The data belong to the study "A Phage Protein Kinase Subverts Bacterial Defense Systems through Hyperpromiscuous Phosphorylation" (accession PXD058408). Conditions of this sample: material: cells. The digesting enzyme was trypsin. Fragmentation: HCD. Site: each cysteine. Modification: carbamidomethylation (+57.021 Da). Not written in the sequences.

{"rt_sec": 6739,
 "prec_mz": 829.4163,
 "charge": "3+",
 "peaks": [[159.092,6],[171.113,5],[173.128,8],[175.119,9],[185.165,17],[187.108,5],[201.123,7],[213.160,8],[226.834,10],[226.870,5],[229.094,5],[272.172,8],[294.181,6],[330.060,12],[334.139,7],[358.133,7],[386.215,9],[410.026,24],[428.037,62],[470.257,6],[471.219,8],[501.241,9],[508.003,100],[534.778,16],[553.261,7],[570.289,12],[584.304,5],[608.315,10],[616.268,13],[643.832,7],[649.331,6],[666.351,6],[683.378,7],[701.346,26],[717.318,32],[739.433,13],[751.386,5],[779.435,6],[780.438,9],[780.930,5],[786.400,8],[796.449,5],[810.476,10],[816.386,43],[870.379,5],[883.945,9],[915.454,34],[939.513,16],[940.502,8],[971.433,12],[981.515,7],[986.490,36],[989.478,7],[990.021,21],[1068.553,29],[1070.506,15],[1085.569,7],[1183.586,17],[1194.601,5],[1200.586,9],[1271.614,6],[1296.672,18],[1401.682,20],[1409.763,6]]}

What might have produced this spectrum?
RPLMGAIAEEFADVAVVTDDNPR
Est. probability: 0.99

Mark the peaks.
| m/z | ion |
|---|---|
| 175.119 | y1 |
| 272.172 | y2 |
| 386.215 | y3 |
| 501.241 | y4 |
| 616.268 | y5 |
| 717.318 | y6 |
| 816.386 | y7 |
| 915.454 | y8 |
| 986.490 | y9 |
| 1085.569 | y10 |
| 1200.586 | y11 |
| 1271.614 | y12 |
| 739.433 | b7 |
| 939.513 | b9 |
| 470.257 | b9^2 |
| 1068.553 | b10 |
| 534.778 | b10^2 |
| 608.315 | b11^2 |
| 643.832 | b12^2 |
| 1401.682 | b13 |
| 701.346 | b13^2 |
| 786.400 | b15^2 |
| 171.113 | internal VA |
| 173.128 | internal VT-28 |
| 201.123 | internal VT |
| 334.139 | internal FAD |

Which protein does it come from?
UDP-N-acetylmuramoyl-L-alanyl-D-glutamate--2,6-diaminopimelate ligase (murE, Q8X9Z2), residues 395 to 417.

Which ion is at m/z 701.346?
m/z: 701.346 | Ion: b13^2 | Description: the first 13 residues (RPLMGAIAEEFAD), charge 2+

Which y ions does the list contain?
y1, y2, y3, y4, y5, y6, y7, y8, y9, y10, y11 and y12.